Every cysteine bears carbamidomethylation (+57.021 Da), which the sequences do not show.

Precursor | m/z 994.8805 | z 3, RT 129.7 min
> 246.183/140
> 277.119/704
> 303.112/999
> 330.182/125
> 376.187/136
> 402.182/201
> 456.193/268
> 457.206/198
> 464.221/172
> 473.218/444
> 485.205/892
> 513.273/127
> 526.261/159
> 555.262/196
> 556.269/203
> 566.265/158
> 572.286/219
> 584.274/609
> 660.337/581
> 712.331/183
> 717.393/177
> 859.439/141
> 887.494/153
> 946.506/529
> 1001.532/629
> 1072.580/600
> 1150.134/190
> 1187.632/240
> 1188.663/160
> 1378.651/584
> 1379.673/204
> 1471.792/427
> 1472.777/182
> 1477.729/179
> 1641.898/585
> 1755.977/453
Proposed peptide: GNMVAVISNGTAILGLGNLGALASKPVMEGK (high)
PTMs: none
Elemental formula: C129H224N36O40S2
Error: +5.2 ppm
Backbone bonds with an ion: 10 of 30
Protein match: Malate dehydrogenase (Oxaloacetate-decarboxylating) (NADP(+)), Phosphate acetyltransferase (Pden_0848, A1B0B6)
Residues: 72-102
Species: Paracoccus denitrificans
Observed mass: 2981.620 Da
Order not fixed by the main ion series: G1-M3, I7-L14, G15-L16, G17-L19, G20-L22, A23-K25, P26-V27, M28-K31
Marked peaks: y4 (464.221) | y6 (660.337) | y9 (946.506) | y12 (1187.632) | y15 (1471.792) | y17 (1641.898) | b3 (303.112) | b4 (402.182) | b5 (473.218) | b6 (572.286) | b5-NH3 (456.193) | b6-NH3 (555.262)

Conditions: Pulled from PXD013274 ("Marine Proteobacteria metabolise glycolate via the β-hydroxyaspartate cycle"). Biological source: Paracoccus denitrificans PD1222. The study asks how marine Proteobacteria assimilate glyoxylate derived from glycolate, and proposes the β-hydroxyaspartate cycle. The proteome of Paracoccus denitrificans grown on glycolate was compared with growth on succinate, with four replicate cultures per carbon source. Experimental condition: strain: PD1222; material: cells; time: mid-exponential phase; extract: SDS lysate, tryptic peptides (SP3). The enzyme used for digestion was trypsin. The peptides were measured on Q Exactive.